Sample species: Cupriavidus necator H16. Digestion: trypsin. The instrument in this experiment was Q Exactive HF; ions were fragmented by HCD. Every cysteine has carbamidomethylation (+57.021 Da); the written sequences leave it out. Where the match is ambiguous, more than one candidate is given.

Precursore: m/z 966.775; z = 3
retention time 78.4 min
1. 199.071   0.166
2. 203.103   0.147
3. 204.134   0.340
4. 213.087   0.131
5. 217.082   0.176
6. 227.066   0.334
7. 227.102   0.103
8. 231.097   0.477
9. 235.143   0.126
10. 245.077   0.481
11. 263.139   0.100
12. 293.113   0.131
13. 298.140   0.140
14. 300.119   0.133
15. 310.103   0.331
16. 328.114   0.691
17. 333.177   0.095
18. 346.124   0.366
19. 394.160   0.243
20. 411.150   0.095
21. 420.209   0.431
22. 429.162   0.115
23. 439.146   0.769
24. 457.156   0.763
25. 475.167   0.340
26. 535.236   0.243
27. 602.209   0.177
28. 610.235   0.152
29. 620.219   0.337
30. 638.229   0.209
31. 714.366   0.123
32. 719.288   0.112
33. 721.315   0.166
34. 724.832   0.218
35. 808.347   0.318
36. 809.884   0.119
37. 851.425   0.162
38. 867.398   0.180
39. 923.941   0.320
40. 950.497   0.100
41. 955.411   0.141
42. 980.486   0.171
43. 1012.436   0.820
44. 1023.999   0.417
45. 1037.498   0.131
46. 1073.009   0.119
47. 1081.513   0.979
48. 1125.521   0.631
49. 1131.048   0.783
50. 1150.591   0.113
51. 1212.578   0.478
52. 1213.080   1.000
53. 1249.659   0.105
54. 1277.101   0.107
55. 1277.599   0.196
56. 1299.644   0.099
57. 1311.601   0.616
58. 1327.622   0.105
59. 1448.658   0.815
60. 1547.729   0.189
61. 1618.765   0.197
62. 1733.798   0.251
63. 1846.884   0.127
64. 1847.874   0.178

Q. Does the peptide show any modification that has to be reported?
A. Nope.

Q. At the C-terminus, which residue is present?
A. Lysine (K).

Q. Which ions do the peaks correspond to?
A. y_2 (204.134), y_3 (333.177), y_4 (420.209), y_5 (535.236), y_6 (721.315), y_7 (808.347), y_8 (955.411), y_9 (1012.436), y_10 (1125.521), y_11 (1311.601), y_12 (1448.658), y_12++ (724.832), y_13 (1547.729), y_14 (1618.765), y_14++ (809.884), y_15 (1733.798), y_15++ (867.398), y_16 (1846.884), y_16++ (923.941), y_17++ (980.486), y_18++ (1023.999), y_19++ (1081.513), y_20++ (1131.048), y_21++ (1212.578), y_22++ (1277.101), y_23++ (1327.622), b_2 (245.077), b_3 (346.124), b_4 (475.167), b_5 (638.229), y_19-NH3++ (1073.009), b_2-H2O (227.066), b_3-H2O (328.114), b_4-H2O (457.156), b_5-H2O (620.219), b_6-H2O (719.288), a_2 (217.082), a_5 (610.235), internal-TE-CO (203.103), internal-TE-H2O (213.087), internal-TE (231.097), internal-YV-CO (235.143), internal-YV (263.139), internal-EY (293.113), internal-TEY (394.160), y_21++ iso1 (1213.080), y_22++ iso1 (1277.599), y_16 iso1 (1847.874)

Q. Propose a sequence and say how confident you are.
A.
#1 EDTEYVDSIIDAVHWLGFSWDSEGK 99%

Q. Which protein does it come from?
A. Glutamine--tRNA ligase (glnS, Q0K808), residues 91 to 115.